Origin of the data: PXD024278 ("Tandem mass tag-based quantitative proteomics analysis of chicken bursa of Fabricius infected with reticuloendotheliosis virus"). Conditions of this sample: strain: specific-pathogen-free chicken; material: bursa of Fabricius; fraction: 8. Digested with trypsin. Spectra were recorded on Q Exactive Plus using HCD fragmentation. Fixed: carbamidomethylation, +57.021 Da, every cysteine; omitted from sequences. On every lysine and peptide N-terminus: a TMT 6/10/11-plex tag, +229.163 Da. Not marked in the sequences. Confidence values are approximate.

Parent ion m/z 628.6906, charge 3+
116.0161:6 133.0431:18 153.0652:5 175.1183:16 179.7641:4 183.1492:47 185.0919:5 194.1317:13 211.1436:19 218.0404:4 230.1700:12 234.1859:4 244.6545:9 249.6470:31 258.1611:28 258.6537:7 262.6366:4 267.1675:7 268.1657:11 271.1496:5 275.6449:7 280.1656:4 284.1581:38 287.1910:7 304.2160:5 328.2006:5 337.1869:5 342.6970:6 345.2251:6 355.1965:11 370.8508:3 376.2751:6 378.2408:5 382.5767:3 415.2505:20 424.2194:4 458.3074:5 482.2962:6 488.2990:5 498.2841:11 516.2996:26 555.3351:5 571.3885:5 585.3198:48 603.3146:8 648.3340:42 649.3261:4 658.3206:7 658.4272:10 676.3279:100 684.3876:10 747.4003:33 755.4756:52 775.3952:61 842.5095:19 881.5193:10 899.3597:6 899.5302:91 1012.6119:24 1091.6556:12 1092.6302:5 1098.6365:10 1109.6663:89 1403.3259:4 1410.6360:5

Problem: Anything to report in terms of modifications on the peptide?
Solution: No, nothing to report.

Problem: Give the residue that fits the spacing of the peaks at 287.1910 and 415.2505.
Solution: With a residue mass of 128.0586, glutamine (Q) matches the gap of 128.0595.

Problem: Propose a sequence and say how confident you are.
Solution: GQTCVPLGSPSLLAVR 0.99

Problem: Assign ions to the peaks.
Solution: 133.0431 immonium C(cam); 175.1183 y1; 183.1492 internal-PL-28; 185.0919 internal-SP; 211.1436 internal-PL; 230.1700 intact tag; 268.1657 internal-PLG; 287.1910 b1; 328.2006 y3-17; 345.2251 y3; 355.1965 internal-PLGS; 378.2408 y7^2; 415.2505 b2; 458.3074 y4; 482.2962 internal-PSLLA; 488.2990 a3; 498.2841 b3-18; 516.2996 b3; 555.3351 y11^2; 571.3885 y5; 648.3340 a4; 658.3206 b4-18; 658.4272 y6; 676.3279 b4; 747.4003 a5; 755.4756 y7; 775.3952 b5; 842.5095 y8; 881.5193 y9-18; 899.5302 y9; 1012.6119 y10; 1091.6556 y11-18; 1092.6302 y11-17; 1109.6663 y11

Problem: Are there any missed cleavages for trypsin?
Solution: No site was missed.